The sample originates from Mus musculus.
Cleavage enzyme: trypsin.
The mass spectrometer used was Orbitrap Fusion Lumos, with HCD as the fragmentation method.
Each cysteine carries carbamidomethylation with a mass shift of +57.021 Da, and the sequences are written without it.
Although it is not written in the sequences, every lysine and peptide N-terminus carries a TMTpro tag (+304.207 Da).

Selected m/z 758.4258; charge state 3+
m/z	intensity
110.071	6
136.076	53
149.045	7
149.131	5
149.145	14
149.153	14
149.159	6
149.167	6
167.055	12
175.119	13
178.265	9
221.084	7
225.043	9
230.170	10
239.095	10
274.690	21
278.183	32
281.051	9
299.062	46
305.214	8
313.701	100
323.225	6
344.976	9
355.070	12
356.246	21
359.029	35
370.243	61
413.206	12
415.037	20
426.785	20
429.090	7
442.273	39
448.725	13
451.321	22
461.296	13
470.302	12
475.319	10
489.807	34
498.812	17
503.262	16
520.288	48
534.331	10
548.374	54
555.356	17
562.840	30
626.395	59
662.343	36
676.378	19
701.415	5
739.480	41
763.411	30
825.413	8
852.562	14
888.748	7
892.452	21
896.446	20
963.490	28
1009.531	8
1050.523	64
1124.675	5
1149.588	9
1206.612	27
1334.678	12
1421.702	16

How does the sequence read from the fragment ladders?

Precursor (3+) at m/z 758.4258: neutral mass 2272.256 Da.

Take water plus a proton (19.018) as the start and read the y series from the C-terminus:
y1 175.119: +156.101 = R
y? 520.288: +345.169 = an unresolved gap
y? 676.378: +156.090 = maybe R, or G + V; order not shown
y? 763.411: +87.033 = S
y? 892.452: +129.041 = E
y? 963.490: +71.038 = A
y? 1050.523: +87.033 = S
y? 1149.588: +99.065 = V
y? 1206.612: +57.024 = G
y? 1334.678: +128.066 = maybe Q, or A + G; order not shown
y? 1421.702: +87.024 = S
From: last y ion; to: whole peptide (MH+); difference: 851.56 = an unresolved gap

b ions, from the N-terminus, starting at a proton (1.007):
b1 442.273: +441.266 = H with the terminal +304.21
b2 555.356: +113.083 = L/I
b3 626.395: +71.039 = A
b4 739.480: +113.085 = L/I
b5 852.562: +113.082 = L/I
b? 1124.675: +272.113 = an unresolved gap

So far the sequence reads HLALLS<128.066>GVSAES<156.090><345.169>R, with masses in place of the unread parts. Read L as L or I.

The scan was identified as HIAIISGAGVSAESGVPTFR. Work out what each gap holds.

128.066: GA, 128.059 by calculation
156.090: GV, 156.090 by calculation
345.169: PTF, 345.169 by calculation
Calculated mass 2272.250 Da; observed 2272.256 Da.

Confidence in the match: very high, 99%
Ion assignments: 110.071 [imm H]; 175.119 [y1]; 278.183 [b2++]; 305.214 [cleaved tag]; 313.701 [b3++]; 370.243 [b4++]; 426.785 [b5++]; 442.273 [b1]; 461.296 [b6-H2O++]; 470.302 [b6++]; 489.807 [b7-H2O++]; 498.812 [b7++]; 503.262 [y4-NH3]; 520.288 [y4]; 534.331 [b8++]; 555.356 [b2]; 562.840 [b9++]; 626.395 [b3]; 676.378 [y6]; 739.480 [b4]; 763.411 [y7]; 852.562 [b5]; 892.452 [y8]; 963.490 [y9]; 1050.523 [y10]; 1124.675 [b9]; 1149.588 [y11]; 1206.612 [y12]; 1334.678 [y14]; 1421.702 [y15]